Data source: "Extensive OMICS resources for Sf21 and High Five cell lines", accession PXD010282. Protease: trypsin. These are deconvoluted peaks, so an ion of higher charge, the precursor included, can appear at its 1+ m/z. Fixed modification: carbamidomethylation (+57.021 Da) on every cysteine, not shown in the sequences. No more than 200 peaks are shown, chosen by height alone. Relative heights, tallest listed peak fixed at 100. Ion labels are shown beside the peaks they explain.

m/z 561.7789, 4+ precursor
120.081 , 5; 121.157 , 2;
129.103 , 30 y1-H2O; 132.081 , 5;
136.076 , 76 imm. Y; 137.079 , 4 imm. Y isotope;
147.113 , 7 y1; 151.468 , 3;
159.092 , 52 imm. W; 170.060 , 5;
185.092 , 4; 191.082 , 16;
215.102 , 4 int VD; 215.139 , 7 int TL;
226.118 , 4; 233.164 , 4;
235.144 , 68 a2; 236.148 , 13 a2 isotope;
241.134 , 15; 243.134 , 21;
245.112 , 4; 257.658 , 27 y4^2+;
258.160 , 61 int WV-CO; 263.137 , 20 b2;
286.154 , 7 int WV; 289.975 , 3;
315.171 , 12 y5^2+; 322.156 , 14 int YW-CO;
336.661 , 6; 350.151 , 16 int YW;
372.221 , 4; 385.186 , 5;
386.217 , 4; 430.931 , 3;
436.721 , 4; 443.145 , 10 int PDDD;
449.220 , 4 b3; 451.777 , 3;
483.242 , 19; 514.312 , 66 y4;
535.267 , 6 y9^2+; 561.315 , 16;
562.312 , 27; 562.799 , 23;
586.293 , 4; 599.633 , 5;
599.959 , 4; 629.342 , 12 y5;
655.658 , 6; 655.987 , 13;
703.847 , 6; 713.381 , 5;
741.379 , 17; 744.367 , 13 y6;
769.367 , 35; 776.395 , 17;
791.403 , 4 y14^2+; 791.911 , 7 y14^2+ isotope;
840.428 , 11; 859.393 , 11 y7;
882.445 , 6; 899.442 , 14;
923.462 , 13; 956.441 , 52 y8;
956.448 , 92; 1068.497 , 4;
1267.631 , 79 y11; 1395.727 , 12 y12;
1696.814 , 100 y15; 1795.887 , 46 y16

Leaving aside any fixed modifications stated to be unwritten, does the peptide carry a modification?
No, nothing to report.

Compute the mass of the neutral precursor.
First m/z − 1.00728, then × 4: 2243.086 Da.

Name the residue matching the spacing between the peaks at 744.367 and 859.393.
The residue matching the gap of 115.026 is aspartate (D), residue mass 115.027.

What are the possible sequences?
VYWVDADKPTLPDDDPNRK
P(correct): 99%

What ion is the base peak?
Peak at m/z 1696.814, assigned y15: the last 15 residues (DADKPTLPDDDPNRK), charge 1+.

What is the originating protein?
lysozyme (LOC113499582, A0A7E5W5Y5, Trichoplusia ni), residues 60 to 78.

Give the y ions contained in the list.
y1, y4, y5, y6, y7, y8, y9, y11, y12, y14, y15 and y16.